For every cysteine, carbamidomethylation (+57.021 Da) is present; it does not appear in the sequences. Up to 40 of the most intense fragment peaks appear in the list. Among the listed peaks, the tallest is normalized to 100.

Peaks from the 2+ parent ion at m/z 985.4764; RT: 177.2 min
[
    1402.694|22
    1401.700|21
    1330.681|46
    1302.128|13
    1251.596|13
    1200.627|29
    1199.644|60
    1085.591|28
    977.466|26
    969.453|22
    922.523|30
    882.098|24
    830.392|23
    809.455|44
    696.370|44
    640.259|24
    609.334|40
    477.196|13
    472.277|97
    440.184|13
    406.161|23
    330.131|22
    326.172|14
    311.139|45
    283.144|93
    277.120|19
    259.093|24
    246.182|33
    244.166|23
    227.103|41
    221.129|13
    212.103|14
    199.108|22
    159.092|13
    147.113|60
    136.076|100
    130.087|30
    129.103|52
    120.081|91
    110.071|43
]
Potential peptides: {"YFEEAMNYLLSHPEVK": "99%"}
Monoisotopic mass: 1968.9292 Da
Precursor error: +4.6 ppm
Share of listed intensity explained: 87%
Protein's organism: Homo sapiens
Neutral mass: 1968.938 Da
Peak annotations:
mz,ion
110.07,imm(H)
120.08,imm(F)
129.10,y(1)-H2O
130.09,y(1)-NH3
136.08,imm(Y)
147.11,y(1)
199.11,int(PE-CO)
227.10,int(PE)
246.18,y(2)
259.09,int(EE)
277.12,int(FE)
283.14,a(2)
311.14,b(2)
326.17,int(PEV)
330.13,int(EEA)
406.16,int(FEE)
440.18,b(3)
472.28,y(4)
477.20,int(FEEA)
609.33,y(5)
640.26,b(5)
696.37,y(6)
809.46,y(7)
830.39,y(14)^2
922.52,y(8)
1085.59,y(9)
1199.64,y(10)
1330.68,y(11)
1401.70,y(12)
1402.69,y(12) isotope

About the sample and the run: Sample origin: Homo sapiens. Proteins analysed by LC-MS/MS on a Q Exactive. Fragment ions were generated by HCD.